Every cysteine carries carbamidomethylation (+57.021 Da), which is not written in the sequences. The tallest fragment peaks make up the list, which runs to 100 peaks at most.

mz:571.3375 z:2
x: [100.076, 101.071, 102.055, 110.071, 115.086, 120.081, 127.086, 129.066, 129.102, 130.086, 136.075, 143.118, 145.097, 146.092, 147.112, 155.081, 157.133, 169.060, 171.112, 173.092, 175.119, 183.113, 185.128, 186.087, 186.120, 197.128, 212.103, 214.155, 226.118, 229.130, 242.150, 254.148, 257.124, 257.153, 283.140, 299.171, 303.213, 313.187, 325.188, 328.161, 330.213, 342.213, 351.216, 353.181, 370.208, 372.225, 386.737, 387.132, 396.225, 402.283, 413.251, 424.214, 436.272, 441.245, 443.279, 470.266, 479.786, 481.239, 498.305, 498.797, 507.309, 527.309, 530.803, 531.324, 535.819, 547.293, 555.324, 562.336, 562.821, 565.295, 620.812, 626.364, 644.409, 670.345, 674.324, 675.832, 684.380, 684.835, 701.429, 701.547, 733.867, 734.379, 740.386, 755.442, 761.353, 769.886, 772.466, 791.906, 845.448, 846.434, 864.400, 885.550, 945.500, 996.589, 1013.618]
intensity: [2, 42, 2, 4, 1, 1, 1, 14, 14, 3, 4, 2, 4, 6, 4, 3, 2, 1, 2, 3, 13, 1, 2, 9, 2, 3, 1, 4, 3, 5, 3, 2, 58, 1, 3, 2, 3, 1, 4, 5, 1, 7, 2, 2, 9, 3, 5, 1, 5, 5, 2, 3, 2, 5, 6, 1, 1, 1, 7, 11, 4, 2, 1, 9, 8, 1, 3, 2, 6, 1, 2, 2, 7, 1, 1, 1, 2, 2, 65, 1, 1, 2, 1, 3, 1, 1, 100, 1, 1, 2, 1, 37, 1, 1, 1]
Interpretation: QLQAGLKDIR
Certainty: 45%
Not ruled out: LQQAGLKDIR (30%)
The peaks leave doubt about the order of one residue pair.
Neutral mass: 1140.660 Da
Identified fragments, assuming the first:
m/z 101.071: a1
m/z 129.066: internal AG
m/z 143.118: internal GL-CO
m/z 171.112: internal GL
m/z 175.119: y1
m/z 214.155: a2
m/z 242.150: b2
m/z 257.124: internal QAG
m/z 313.187: internal LQA
m/z 342.213: a3
m/z 351.216: y6++
m/z 353.181: b3-NH3
m/z 370.208: b3
m/z 386.737: y7++
m/z 413.251: a4
m/z 424.214: b4-NH3
m/z 441.245: b4
m/z 481.239: b5-NH3
m/z 498.305: y9-H2O++
m/z 498.797: y9-NH3++
m/z 507.309: y9++
m/z 531.324: y4
m/z 562.336: prec-H2O++
m/z 562.821: prec-NH3++
m/z 644.409: y5
m/z 701.429: y6
m/z 755.442: y7-NH3
m/z 772.466: y7
m/z 996.589: y9-NH3

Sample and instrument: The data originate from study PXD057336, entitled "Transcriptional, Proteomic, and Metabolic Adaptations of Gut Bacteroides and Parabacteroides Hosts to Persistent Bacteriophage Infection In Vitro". Digestion enzyme: trypsin. Fragment spectra were generated by HCD and measured on Orbitrap Exploris 480.